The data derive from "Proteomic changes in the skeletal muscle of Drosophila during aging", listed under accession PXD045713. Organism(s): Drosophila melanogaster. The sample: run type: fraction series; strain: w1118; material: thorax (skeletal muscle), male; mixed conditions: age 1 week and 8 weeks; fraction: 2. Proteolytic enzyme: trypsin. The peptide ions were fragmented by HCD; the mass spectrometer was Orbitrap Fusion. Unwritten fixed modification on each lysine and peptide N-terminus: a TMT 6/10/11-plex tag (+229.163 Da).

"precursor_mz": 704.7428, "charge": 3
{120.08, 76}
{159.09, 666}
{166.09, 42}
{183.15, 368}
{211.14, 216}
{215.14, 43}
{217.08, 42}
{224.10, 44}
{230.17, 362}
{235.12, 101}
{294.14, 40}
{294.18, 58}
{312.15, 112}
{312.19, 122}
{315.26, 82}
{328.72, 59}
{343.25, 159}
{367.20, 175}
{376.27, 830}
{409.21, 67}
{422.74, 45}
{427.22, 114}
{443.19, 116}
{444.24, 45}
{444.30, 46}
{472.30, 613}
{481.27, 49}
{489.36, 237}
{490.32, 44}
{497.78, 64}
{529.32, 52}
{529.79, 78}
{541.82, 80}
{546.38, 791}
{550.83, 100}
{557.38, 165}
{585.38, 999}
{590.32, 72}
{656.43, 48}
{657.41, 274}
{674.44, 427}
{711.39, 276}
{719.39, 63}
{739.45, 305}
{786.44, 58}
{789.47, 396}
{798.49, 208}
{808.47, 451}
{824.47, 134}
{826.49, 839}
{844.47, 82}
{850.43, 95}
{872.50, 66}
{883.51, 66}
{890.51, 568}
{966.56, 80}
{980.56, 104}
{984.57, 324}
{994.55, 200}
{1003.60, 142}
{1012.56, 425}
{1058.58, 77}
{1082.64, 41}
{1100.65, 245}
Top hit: IELPGSWPLTDQGLK (0.99)
Modified residues: only the fixed ones
Formula: C92[13C]8H160N20[15N]2O27
Monoisotopic mass: 2111.2032 Da
Mass error: +1.6 ppm
Bonds covered: 13 of 14
From protein: Molybdenum cofactor sulfurase (mal, Q9VRA2)
Protein positions: 529-543
Taxon: Drosophila melanogaster
Ion assignments: 376.27 is y1 | 489.36 is y2 | 546.38 is y3 | 674.44 is y4 | 789.47 is y5 | 890.51 is y6 | 1003.60 is y7 | 1100.65 is y8 | 550.83 is y8²⁺ | 343.25 is b1 | 472.30 is b2 | 585.38 is b3 | 739.45 is b5 | 826.49 is b6 | 1012.56 is b7 | 656.43 is y4-H2O | 657.41 is y4-NH3 | 872.50 is y6-H2O | 1082.64 is y8-H2O | 541.82 is y8-H2O²⁺ | 808.47 is b6-H2O | 994.55 is b7-H2O | 315.26 is a1 | 444.30 is a2 | 557.38 is a3 | 798.49 is a6 | 984.57 is a7 | 183.15 is internal LP-CO | 211.14 is internal LP | 215.14 is internal LT | 217.08 is internal TD | 294.18 is internal PLT-H2O | 312.19 is internal PLT | 427.22 is internal PLTD | 159.09 is imm(W) | 230.17 is tag ion